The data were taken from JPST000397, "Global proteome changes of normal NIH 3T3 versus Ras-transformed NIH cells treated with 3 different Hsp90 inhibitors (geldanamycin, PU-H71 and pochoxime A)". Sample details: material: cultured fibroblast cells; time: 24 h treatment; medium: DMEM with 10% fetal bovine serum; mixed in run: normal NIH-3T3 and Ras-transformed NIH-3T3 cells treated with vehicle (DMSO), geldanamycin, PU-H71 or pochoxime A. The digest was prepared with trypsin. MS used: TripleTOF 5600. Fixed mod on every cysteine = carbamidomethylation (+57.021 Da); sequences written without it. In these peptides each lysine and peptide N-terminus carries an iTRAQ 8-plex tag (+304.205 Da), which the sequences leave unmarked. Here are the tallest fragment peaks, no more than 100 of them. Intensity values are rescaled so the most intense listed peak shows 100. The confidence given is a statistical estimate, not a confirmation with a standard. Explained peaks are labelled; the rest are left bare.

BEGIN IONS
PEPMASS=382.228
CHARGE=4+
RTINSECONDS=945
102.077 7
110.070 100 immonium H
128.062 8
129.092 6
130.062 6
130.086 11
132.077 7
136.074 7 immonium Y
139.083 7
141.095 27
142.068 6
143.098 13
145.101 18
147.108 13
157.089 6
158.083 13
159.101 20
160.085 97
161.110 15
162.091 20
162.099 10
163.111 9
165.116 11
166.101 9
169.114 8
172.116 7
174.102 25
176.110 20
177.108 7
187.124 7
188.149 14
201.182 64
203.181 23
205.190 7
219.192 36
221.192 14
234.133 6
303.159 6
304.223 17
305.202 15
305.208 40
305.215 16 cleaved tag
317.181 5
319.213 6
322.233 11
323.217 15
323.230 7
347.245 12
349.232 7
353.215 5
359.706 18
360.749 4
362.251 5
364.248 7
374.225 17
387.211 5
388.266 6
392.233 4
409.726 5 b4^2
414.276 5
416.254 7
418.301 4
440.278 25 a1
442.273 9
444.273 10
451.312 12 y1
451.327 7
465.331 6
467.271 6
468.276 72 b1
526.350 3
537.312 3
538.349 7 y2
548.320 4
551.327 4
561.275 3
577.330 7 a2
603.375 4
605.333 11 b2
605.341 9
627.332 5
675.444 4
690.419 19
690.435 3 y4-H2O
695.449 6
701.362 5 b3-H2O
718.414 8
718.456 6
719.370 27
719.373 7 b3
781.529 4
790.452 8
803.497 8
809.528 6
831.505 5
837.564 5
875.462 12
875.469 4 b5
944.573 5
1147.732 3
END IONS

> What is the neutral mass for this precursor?
A neutral mass of 1524.883 Da follows from (m/z − 1.00728) × 4.

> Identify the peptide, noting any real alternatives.
YHNVGLSK
How sure: 99%

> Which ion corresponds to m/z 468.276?
The peak at m/z 468.276 is the ion b1, which here means the first residue (Y), charge 1+.

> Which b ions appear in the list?
b1, b2, b3, b4 and b5.

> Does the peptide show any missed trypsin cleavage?
Zero missed sites.